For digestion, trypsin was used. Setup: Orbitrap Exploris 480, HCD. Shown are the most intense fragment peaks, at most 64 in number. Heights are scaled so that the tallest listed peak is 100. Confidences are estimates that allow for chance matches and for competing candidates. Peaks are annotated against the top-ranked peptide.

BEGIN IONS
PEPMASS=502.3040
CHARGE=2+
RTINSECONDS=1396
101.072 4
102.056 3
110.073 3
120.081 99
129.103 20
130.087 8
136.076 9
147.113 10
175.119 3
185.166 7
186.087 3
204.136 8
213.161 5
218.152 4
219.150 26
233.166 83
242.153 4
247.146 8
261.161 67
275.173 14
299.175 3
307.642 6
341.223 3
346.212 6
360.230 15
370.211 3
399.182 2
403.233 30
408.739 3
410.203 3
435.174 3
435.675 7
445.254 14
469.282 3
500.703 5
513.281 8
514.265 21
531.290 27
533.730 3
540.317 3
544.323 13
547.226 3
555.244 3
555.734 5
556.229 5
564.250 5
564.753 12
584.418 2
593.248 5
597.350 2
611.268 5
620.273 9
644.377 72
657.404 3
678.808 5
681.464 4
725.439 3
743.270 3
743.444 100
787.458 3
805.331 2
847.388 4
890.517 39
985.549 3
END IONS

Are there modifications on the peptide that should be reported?
No reportable modification.

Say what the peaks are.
[(147.11, "y1 +K"), (204.14, "y2 +G"), (275.17, "y3 +A"), (346.21, "y4 +A"), (403.23, "y5 +G"), (531.29, "y6 +Q"), (644.38, "y7 +L"), (743.44, "y8 +V"), (890.52, "y9 +F"), (261.16, "b2 +IF"), (360.23, "b3 +V"), (129.10, "y1-H2O"), (130.09, "y1-NH3"), (514.27, "y6-NH3"), (233.17, "a2"), (185.17, "internal VL-CO"), (186.09, "internal QG"), (213.16, "internal VL"), (219.15, "internal FV-CO"), (242.15, "internal LQ"), (247.15, "internal FV"), (299.18, "internal LQG"), (341.22, "internal VLQ"), (370.21, "internal LQGA"), (101.07, "immonium Q"), (120.08, "immonium F")]

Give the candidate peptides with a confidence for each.
#1 IFVLQGAAGK - 99%
Probably mixed in: GDFAKAQELVAQAR [z=3] - y1 175.12, y4 445.25, y5 544.32, y6 657.40, y9 985.55